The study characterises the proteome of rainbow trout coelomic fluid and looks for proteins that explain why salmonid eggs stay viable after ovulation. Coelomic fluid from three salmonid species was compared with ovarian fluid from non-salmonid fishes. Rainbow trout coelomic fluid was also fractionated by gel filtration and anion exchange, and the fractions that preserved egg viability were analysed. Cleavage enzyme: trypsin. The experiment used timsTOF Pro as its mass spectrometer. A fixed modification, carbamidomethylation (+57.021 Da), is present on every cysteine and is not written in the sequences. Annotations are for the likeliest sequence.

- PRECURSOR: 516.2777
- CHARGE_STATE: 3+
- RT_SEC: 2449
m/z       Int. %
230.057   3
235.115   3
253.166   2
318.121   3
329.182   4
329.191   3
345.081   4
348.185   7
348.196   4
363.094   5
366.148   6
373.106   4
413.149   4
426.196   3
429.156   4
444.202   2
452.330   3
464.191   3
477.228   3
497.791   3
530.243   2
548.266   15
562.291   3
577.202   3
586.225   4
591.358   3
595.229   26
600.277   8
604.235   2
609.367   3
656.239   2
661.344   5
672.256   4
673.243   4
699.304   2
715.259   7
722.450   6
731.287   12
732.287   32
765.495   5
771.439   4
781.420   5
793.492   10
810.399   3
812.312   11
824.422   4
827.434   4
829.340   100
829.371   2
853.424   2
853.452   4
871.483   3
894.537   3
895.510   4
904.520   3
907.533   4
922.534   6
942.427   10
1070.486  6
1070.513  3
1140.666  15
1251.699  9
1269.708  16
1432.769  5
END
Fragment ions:
y3 +NSK: 348.185
y4 +E: 477.228
y5 +A: 548.266
y6 +I: 661.344
y8 +PI: 871.483
y10 +LR: 1140.666
y11 +E: 1269.708
y12 +Y: 1432.769
y11-H2O: 1251.699
Likeliest peptide: NYELRPIIAENSK
Confidence in the match: very high
Monoisotopic mass: 1545.8151 Da
Matched intensity: 17%
Neutral mass: 1545.811 Da
Order taken from the database: L4-R5, P6-I7, N11-K13
Looks chimeric with: CDSLQIPHMECR (3+, m/z 515.89): b3 363.094, y3 464.191, y4 595.229, b5 604.235, y5 732.287, y6 829.340, y7 942.427, y8 1070.486